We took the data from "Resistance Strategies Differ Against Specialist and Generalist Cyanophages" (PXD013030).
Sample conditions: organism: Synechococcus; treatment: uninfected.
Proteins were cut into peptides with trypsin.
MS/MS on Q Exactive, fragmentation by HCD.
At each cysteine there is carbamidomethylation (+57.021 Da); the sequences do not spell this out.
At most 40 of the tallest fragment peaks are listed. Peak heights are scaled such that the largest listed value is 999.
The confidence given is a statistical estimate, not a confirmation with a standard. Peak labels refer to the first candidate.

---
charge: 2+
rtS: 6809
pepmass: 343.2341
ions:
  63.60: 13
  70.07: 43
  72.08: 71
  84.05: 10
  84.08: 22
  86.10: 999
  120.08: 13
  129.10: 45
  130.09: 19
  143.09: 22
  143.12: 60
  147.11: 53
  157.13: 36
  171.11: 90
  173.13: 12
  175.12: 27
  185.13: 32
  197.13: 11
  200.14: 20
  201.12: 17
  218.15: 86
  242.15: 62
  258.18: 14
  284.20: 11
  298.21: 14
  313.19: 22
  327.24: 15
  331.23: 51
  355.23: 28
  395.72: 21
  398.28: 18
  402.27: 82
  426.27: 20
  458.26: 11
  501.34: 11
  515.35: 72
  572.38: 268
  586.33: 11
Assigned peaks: 147.11 y1 | 218.15 y2 | 331.23 y3 | 402.27 y4 | 515.35 y5 | 258.18 y5(2+) | 572.38 y6 | 171.11 b2 | 284.20 b3 | 355.23 b4 | 129.10 y1-H2O | 130.09 y1-NH3 | 200.14 y2-H2O | 201.12 y2-NH3 | 143.12 a2 | 327.24 a4 | 157.13 internal LA-CO | 185.13 internal LA | 242.15 internal GLA | 298.21 internal LAL | 84.08 Imm-K-NH3 | 86.10 Imm-L/I
Candidates:
- LGLALAK, probability 0.99
Elemental formula: C32H60N8O8 | Intensity explained: 86% | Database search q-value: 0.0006 | Precursor neutral mass: 684.454 Da | Residues whose order the peaks leave open: none